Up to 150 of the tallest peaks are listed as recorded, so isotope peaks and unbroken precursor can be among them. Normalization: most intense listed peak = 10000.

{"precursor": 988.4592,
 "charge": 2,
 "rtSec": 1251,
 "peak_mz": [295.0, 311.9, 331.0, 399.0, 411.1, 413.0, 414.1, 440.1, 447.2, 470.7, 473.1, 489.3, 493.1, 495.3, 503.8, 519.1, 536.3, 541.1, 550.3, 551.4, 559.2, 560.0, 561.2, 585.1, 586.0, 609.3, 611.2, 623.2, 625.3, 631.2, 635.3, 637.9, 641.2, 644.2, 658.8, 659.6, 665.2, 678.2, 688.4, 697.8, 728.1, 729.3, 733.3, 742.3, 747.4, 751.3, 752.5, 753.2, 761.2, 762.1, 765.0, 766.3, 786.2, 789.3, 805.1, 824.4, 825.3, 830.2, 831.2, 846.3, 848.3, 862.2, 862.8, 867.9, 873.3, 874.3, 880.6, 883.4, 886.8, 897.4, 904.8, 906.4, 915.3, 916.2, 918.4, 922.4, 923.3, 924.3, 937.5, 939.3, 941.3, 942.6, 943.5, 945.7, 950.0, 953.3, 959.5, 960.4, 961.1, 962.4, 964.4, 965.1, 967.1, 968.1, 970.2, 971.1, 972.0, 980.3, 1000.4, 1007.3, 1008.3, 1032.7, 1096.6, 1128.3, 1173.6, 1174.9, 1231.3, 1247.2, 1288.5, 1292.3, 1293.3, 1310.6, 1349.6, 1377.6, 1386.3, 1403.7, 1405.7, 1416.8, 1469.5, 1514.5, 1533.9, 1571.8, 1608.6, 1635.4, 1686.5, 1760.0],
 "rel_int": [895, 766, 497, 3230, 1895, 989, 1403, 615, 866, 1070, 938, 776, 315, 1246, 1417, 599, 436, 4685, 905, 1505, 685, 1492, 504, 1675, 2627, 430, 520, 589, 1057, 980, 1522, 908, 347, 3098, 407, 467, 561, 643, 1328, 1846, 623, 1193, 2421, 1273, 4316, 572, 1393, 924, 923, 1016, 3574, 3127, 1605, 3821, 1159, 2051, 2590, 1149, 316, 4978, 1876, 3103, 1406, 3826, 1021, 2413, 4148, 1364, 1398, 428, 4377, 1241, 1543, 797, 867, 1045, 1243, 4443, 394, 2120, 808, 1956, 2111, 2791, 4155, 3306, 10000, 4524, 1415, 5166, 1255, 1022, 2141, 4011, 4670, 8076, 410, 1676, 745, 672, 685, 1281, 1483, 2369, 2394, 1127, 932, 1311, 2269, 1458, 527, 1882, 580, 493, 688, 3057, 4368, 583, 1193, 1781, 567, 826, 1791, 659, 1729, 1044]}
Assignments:
331.0  b3
688.4  b6
733.3  y7
786.2  b7-NH3
862.2  y8
880.6  y16^2
959.5  y9
960.4  y9 13C
1000.4  b9-NH3
1096.6  b10-H2O
1173.6  y11
1288.5  y12
1403.7  y13
1760.0  y16
Top hit: SENLEDDTLPEGKQESGK
Estimated confidence: 99%
Modifications: none
Elemental formula: C80H130N22O36
Monoisotopic mass: 1974.9018 Da
Error: +1.0 ppm
Bond coverage: 8 of 17
Neutral mass: 1974.904 Da
Order taken from the database: S1-E2, L4-E5, T8-L9, G12-K18

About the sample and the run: The sample was taken from Mus musculus. Recorded for this sample: strain: male embryonic stem cells, Xist-TetOP; material: differentiating embryonic stem cells; treatment: doxycycline (Xist induction); dose: 1.5 µg/ml; time: day 3 of differentiation; medium: LIF withdrawal differentiation medium (DMEM, 10% FBS); extract: Xist ChIRP pull-down, SDS-PAGE separated. The protease used was trypsin. MS/MS acquired on LTQ Orbitrap Velos. Fragments were measured at unit resolution, so match them within 0.5 m/z.